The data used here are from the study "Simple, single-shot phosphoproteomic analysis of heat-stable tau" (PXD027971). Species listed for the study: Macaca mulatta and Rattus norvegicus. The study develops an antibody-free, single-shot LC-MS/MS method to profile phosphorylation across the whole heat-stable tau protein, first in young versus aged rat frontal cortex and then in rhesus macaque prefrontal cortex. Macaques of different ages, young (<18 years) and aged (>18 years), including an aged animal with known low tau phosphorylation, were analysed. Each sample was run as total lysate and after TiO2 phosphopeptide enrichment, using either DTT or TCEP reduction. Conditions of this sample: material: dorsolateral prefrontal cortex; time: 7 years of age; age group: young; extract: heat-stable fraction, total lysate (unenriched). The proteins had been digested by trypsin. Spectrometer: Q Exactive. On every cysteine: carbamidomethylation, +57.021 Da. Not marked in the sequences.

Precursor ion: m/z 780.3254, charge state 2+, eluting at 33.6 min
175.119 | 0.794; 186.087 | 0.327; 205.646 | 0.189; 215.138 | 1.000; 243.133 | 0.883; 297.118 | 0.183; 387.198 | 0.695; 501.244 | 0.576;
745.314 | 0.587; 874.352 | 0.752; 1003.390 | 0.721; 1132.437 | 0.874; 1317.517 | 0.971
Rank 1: LEGQEEEEDNPDR, near certain, 99%
PTMs: none
Theoretical neutral mass: 1558.6383 Da
Precursor mass error: -1.3 ppm
Bonds covered: 8 of 12
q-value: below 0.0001
Neutral mass: 1558.636 Da
Residues whose order the peaks leave open: L1-E2, G3-Q4, E8-D9, P11-D12
Labelled peaks: 175.12 [y1], 387.20 [y3], 501.24 [y4], 745.31 [y6], 874.35 [y7], 1003.39 [y8], 1132.44 [y9], 1317.52 [y11], 243.13 [b2], 215.14 [a2], 186.09 [internal GQ]